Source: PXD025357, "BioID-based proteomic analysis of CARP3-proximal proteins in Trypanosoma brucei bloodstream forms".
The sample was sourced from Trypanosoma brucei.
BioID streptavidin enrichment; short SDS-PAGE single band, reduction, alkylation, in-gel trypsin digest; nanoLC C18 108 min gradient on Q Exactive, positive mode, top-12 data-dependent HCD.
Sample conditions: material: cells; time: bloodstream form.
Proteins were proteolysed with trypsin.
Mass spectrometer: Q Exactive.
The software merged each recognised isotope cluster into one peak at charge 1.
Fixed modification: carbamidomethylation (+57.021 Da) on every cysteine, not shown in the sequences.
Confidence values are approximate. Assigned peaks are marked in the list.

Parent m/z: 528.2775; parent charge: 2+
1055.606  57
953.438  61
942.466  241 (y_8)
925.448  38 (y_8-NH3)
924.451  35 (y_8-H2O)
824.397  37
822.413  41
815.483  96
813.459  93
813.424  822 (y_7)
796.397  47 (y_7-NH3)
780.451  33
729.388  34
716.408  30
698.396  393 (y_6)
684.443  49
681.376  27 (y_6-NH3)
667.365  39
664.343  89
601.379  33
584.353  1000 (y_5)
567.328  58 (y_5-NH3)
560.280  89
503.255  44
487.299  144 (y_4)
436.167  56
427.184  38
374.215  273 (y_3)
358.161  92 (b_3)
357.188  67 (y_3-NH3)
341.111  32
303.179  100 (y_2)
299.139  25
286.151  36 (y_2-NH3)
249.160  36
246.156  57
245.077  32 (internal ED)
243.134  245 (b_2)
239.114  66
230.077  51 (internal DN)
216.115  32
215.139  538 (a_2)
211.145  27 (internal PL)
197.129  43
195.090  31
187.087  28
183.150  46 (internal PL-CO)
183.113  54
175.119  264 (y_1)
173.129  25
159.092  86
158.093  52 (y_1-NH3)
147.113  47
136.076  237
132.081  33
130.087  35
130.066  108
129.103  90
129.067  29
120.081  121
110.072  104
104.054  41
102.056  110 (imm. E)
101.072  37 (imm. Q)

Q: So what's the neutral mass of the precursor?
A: Using (m/z − 1.00728) × 2, the mass is 1054.540 Da.

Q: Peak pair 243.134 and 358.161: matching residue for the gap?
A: The gap comes to 115.027. The residue that fits is aspartate (D), residue mass 115.027.

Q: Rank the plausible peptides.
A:
#1 LEDNPLAQR	99%

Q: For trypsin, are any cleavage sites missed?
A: No, none.

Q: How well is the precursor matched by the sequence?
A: The computed m/z is 528.2776; the error is therefore -0.3 ppm.